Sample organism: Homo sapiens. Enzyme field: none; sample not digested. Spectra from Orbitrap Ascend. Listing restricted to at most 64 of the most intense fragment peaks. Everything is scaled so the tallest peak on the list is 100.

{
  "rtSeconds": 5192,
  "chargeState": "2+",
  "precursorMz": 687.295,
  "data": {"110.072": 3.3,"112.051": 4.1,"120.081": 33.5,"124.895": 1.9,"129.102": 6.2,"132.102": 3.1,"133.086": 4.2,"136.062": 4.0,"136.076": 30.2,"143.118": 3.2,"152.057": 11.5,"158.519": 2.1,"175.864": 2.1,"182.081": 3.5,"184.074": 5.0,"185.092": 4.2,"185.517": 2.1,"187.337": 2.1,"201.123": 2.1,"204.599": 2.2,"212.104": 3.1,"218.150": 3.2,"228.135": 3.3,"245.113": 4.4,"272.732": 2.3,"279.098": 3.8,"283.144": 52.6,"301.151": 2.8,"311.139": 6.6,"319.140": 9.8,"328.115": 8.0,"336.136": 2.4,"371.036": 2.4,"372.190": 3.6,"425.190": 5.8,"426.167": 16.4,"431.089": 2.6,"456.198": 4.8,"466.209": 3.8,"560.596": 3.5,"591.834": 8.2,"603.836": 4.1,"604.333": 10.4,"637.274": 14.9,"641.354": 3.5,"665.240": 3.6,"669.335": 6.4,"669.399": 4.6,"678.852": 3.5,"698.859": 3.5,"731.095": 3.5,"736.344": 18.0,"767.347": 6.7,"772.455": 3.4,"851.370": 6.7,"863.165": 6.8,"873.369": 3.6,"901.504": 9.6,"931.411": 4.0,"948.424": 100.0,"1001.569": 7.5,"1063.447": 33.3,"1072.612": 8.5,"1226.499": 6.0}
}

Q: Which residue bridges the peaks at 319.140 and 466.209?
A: That is a gap of 147.069, so it matches phenylalanine (F) (residue mass 147.068).

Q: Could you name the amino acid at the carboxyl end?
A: Y (tyrosine).

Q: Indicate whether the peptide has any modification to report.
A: Negative.

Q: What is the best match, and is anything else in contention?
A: FYDPDVGNFHY
P(correct): 0.99

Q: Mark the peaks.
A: 110.072 = H immonium, 120.081 = F immonium, 136.076 = Y immonium, 182.081 = y1+, 279.098 = internal YD, 283.144 = a2+, 311.139 = b2+, 319.140 = y2+, 328.115 = internal DPD, 426.167 = b3+, 456.198 = internal GNFH, 466.209 = y3+, 637.274 = y5+, 736.344 = y6+, 851.370 = y7+, 948.424 = y8+, 1063.447 = y9+

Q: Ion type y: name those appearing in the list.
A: y1, y2, y3, y5, y6, y7, y8 and y9.

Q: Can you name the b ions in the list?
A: b2 and b3.

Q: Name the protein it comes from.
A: Histone deacetylase 3 (HDAC3, O15379), residues 8 to 18.

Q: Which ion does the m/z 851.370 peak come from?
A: The m/z 851.370 peak is y7+, meaning the last 7 residues (DVGNFHY), charge 1+.